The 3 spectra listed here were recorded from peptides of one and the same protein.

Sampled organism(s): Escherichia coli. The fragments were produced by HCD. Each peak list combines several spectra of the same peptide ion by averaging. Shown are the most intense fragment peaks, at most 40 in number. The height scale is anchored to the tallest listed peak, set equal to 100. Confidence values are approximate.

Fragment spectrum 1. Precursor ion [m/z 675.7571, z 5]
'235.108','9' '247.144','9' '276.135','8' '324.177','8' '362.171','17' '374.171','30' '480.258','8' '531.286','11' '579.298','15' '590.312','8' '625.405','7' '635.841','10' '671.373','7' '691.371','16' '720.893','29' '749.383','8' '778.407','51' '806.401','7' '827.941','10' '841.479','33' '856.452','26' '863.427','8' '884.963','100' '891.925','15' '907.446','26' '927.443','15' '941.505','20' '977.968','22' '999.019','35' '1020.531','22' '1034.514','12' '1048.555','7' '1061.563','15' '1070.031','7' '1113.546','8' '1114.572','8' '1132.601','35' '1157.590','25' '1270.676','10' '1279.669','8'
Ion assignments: 884.963 = y16++, 778.407 = y13++, 1132.601 = b11, 999.019 = y18++, 841.479 = b8, 720.893 = y12++, 907.446 = y7, 856.452 = y15++, 1157.590 = y9, 1020.531 = y8, 941.505 = y17++, 362.171 = int(FVD), 691.371 = y5, 1061.563 = b10, 579.298 = y9++, 531.286 = b10++, 635.841 = y10++, 1270.676 = y10, 827.941 = y14++, 247.144 = int(FV), 1279.669 = b12, 276.135 = int(GAF), 590.312 = y16+++, 625.405 = b6, 1048.555 = y19++, 806.401 = y6
What it could be:
#1 GIVKNLTDYGAFVDLGGVDGLLHITDMAWKR (0.99)

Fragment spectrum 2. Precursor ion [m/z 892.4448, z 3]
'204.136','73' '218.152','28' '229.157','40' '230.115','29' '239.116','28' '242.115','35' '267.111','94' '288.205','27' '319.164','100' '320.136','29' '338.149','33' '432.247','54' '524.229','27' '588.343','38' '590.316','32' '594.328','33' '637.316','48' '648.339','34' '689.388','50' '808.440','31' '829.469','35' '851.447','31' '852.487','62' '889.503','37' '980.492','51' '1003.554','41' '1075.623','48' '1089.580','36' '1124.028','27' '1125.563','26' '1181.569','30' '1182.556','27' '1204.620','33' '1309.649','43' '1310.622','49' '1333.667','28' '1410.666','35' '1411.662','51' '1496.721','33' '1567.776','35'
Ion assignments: 319.164 = y3, 267.111 = b2, 204.136 = y2, 432.247 = y4, 980.492 = b8, 689.388 = y7, 637.316 = b5, 588.343 = y6, 889.503 = y9, 1089.580 = y11, 1567.776 = y15, 1496.721 = y14, 1204.620 = y12, 338.149 = b3, 590.316 = b10++, 851.447 = b7, 320.136 = b3-H2O, 1333.667 = y13, 239.116 = a2, 524.229 = b4
What it could be:
#1 HEAWITLEKAYEDAETVTGVIN[+0.9840]GK (0.99)

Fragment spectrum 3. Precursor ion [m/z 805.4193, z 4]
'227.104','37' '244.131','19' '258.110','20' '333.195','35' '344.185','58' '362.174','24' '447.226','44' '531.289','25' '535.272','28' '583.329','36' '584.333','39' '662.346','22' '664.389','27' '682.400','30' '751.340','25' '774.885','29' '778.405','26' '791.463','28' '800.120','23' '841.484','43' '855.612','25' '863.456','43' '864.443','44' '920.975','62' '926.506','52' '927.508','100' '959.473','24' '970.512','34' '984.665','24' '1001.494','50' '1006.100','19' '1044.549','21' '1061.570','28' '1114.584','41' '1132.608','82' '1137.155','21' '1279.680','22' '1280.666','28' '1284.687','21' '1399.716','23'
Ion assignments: 1132.608 = b11, 920.975 = y17++, 1001.494 = y8, 864.443 = y7, 863.456 = y16++, 841.484 = b8, 1114.584 = y9, 333.195 = y2, 970.512 = y18++, 1280.666 = b12 13C, 535.272 = y4, 1061.570 = b10, 778.405 = y14++, 531.289 = b10++, 362.174 = int(FVD), 1399.716 = y12, 1279.680 = b12, 1284.687 = y11, 1044.549 = b10-NH3
What it could be:
#1 GIVKNLTDYGAFVDLGGVDGLLHITDMAWK (0.99)

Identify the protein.
Small ribosomal subunit protein bS1 (rpsA, P0AG67).

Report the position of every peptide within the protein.
HEAWITLEKAYEDAETVTGVINGK (92-115), GIVKNLTDYGAFVDLGGVDGLLHITDMAWK (197-226), GIVKNLTDYGAFVDLGGVDGLLHITDMAWKR (197-227).

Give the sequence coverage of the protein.
55/557 residues (10%).